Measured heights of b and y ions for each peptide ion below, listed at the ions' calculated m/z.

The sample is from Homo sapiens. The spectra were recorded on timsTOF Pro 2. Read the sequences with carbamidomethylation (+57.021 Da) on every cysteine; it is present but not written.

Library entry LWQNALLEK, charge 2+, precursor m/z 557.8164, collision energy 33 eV
300.171[57] = b2
389.239[99] = y3
502.324[86] = y4
573.361[100] = y5
687.404[77] = y6
726.393[51] = b6
815.462[58] = y7

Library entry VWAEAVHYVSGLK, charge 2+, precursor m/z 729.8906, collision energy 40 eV
317.218[75] = y3
357.192[81] = b3
404.250[79] = y4
486.235[64] = b4
503.319[100] = y5
557.272[42] = b5
656.340[31] = b6
666.382[20] = y6
803.441[35] = y7
902.509[42] = y8
973.547[37] = y9
1055.531[57] = b9
1102.589[64] = y10
1173.626[32] = y11

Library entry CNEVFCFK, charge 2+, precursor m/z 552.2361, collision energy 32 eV
404.123[99] = b3
454.212[100] = y3
601.280[64] = y4
700.349[67] = y5
829.391[57] = y6
943.434[48] = y7

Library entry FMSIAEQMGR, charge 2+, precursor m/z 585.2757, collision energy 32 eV
366.148[36] = b3
491.239[90] = y4
620.282[34] = y5
691.319[89] = y6
804.403[40] = y7
891.435[100] = y8
1022.476[14] = y9

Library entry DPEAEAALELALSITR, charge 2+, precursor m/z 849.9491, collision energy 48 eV
276.167[48] = y2
342.130[87] = b3
389.251[100] = y3
413.167[65] = b4
476.283[67] = y4
542.209[53] = b5
589.367[38] = y5
613.246[58] = b6
660.404[32] = y6
684.284[40] = b7
773.488[67] = y7
797.368[41] = b8
902.531[57] = y8
926.410[49] = b9
1015.615[56] = y9
1086.652[79] = y10
1157.689[39] = y11
1286.731[22] = y12

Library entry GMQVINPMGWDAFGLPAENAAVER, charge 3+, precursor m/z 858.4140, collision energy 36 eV
317.128[35] = b3
403.230[9] = y3
416.196[49] = b4
474.267[22] = y4
478.743[77] = y9(2+)
529.280[38] = b5
545.304[44] = y5
643.323[30] = b6
659.347[30] = y6
788.390[65] = y7
851.913[39] = y16(2+)
859.427[14] = y8
917.433[48] = y17(2+)
928.438[27] = b9
956.480[100] = y9
965.959[47] = y18(2+)
1022.981[26] = y19(2+)
1069.564[34] = y10
1079.523[50] = y20(2+)
1114.517[22] = b10
1126.585[40] = y11
1129.057[44] = y21(2+)
1229.544[21] = b11
1273.654[15] = y12
1300.581[44] = b12
1504.671[17] = b14

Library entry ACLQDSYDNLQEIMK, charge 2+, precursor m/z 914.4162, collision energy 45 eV
232.075[12] = b2
278.153[23] = y2
345.159[100] = b3
391.237[20] = y3
473.218[10] = b4
520.280[42] = y4
588.245[34] = b5
648.339[60] = y5
761.423[79] = y6
875.466[19] = y7
953.367[33] = b8
990.492[11] = y8
1153.556[18] = y9
1240.588[5] = y10
1355.615[28] = y11

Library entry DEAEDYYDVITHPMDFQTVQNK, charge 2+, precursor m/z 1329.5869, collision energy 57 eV
245.077[100] = b2
261.156[70] = y2
723.247[24] = b6
886.310[19] = b7
1314.537[15] = b11
1445.684[60] = y12

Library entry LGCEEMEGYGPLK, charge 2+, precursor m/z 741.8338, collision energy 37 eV
331.143[28] = b3
414.271[100] = y4
460.186[47] = b4
577.334[33] = y5
634.356[44] = y6
720.269[22] = b6
763.398[32] = y7
849.312[38] = b7
894.439[51] = y8
1023.482[42] = y9
1152.524[28] = y10
1312.555[44] = y11
1369.576[28] = y12

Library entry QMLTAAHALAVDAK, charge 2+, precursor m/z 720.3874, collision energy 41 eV
333.177[49] = y3
373.190[75] = b3
432.245[56] = y4
503.282[47] = y5
616.366[65] = y6
687.404[60] = y7
753.371[25] = b7
824.408[29] = b8
824.462[40] = y8
895.500[54] = y9
966.537[100] = y10
1067.584[60] = y11
1107.598[54] = b11
1180.668[37] = y12

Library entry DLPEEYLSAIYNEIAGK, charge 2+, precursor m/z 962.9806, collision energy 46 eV
275.171[62] = y3
388.255[33] = y4
631.341[47] = y6
747.320[79] = b6
794.404[54] = y7
860.404[37] = b7
907.488[75] = y8
978.525[59] = y9
1065.557[100] = y10
1178.642[87] = y11
1341.705[26] = y12

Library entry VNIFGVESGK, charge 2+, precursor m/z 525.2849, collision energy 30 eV
214.119[9] = b2
291.166[19] = y3
420.209[25] = y4
474.271[11] = b4
519.277[25] = y5
531.293[13] = b5
576.299[64] = y6
723.367[100] = y7
836.451[21] = y8
846.436[6] = b8
950.494[15] = y9

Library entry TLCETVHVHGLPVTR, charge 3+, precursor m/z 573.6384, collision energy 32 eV
236.648[29] = y4(2+)
375.235[26] = y3
439.764[35] = y8(2+)
472.288[96] = y4
508.293[36] = y9(2+)
557.828[30] = y10(2+)
585.372[42] = y5
608.352[32] = y11(2+)
642.393[100] = y6
672.873[29] = y12(2+)
704.328[18] = b6
752.888[60] = y13(2+)
779.452[53] = y7
809.430[37] = y14(2+)
878.521[44] = y8
1015.580[46] = y9

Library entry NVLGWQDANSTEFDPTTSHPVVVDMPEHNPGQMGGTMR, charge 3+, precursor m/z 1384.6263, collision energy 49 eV
384.224[53] = b4
570.303[59] = b5
593.266[44] = y11(2+)
698.362[33] = b6
706.314[71] = y13(2+)
771.834[100] = y14(2+)
884.426[34] = b8
934.423[43] = y9
1026.477[96] = y19(2+)
1048.466[62] = y10
1288.096[46] = y24(2+)
1314.568[50] = y12
1315.591[25] = b12